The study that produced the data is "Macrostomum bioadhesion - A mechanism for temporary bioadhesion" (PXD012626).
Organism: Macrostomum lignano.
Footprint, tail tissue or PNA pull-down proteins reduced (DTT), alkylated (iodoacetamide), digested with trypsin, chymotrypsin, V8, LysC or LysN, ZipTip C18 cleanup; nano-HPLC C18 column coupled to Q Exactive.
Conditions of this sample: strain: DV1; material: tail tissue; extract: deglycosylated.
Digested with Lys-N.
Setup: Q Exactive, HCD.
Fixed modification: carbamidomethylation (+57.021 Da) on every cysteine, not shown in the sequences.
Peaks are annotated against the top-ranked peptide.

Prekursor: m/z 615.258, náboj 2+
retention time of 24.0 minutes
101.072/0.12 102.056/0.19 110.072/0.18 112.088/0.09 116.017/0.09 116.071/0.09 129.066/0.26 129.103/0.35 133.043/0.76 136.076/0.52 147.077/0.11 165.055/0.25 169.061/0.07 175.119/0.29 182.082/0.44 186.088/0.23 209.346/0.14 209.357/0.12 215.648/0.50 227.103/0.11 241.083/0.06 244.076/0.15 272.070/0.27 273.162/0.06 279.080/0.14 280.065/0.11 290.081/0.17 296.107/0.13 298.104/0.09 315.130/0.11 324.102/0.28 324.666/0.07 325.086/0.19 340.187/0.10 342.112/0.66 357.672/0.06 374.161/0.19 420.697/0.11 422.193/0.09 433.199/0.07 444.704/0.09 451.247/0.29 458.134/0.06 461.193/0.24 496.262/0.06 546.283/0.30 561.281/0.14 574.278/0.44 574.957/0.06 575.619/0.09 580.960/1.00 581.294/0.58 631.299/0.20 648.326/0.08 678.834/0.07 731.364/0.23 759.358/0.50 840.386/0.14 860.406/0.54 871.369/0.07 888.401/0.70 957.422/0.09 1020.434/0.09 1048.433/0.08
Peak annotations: y1 (182.082), y2 (342.112), b3 (374.161), b4 (461.193), b5 (574.278), b6 (631.299), b7 (759.358), b8 (888.401), b8++ (444.704), b9 (1048.433), y2-H2O (324.102), b8-NH3 (871.369), a4 (433.199), a5 (546.283), a7 (731.364), a8 (860.406), a9 (1020.434), GQE internal (315.130), immonium Q (101.072), immonium E (102.056), immonium R-NH3 (112.088), immonium C(cam) (133.043), immonium Y (136.076)
Rank 1: GCRSIGQECY (0.99)
Theoretical neutral mass: 1228.4965 Da
Share of listed intensity explained: 49%
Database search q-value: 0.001
Source protein: Uncharacterized protein (BOX15_Mlig011635g2, A0A267E785)
Order not shown by the fragments: G1-R3